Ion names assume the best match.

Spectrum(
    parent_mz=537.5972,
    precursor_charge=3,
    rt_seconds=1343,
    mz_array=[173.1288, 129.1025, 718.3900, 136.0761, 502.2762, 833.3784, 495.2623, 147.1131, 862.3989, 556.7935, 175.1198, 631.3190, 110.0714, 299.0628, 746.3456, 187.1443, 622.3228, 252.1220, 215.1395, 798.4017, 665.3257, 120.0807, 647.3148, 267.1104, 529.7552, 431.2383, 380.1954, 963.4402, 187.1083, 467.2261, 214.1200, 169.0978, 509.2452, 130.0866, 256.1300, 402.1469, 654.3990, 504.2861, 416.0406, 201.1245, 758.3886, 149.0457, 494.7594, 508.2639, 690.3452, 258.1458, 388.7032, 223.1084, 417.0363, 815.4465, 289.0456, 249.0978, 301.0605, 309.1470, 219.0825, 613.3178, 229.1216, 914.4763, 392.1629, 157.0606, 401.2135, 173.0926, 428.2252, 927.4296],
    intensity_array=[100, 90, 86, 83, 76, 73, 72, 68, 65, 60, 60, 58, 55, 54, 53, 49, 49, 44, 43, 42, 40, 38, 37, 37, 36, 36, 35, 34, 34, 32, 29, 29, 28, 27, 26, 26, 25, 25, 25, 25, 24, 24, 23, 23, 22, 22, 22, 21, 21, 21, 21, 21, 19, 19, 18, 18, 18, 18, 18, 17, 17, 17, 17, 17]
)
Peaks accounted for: {"502.2762": "y4", "833.3784": "y7", "175.1198": "y1", "631.3190": "y5", "110.0714": "imm H", "746.3456": "y6", "665.3257": "b6", "647.3148": "b6-H2O", "267.1104": "b2", "431.2383": "y3", "380.1954": "b3", "467.2261": "b4", "249.0978": "b2-H2O"}
Proposed sequence: EHLSPTLSDEAQQR
How sure: 99%
Modified residues: none | Molecular formula: C66H107N21O26 | Theoretical neutral mass: 1609.7696 Da | Share of listed intensity explained: 26% | Taxon: Drosophila melanogaster | Precursor neutral mass: 1609.770 Da | Stretches of unproven order: E1-H2, P5-T6

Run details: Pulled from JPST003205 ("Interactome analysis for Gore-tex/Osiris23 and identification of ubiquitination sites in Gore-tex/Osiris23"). This one is from Drosophila melanogaster. S2 cells transfected with HA- or Flag-tagged Gox; RIPA lysis; immunoprecipitation with antibody magnetic beads; digestion; nanoLC C18 with LTQ-Orbitrap Velos Pro (CID, experiment 1) or Orbitrap Eclipse with Aurora column (HCD, experiments 2-3), data-dependent. Protease: trypsin.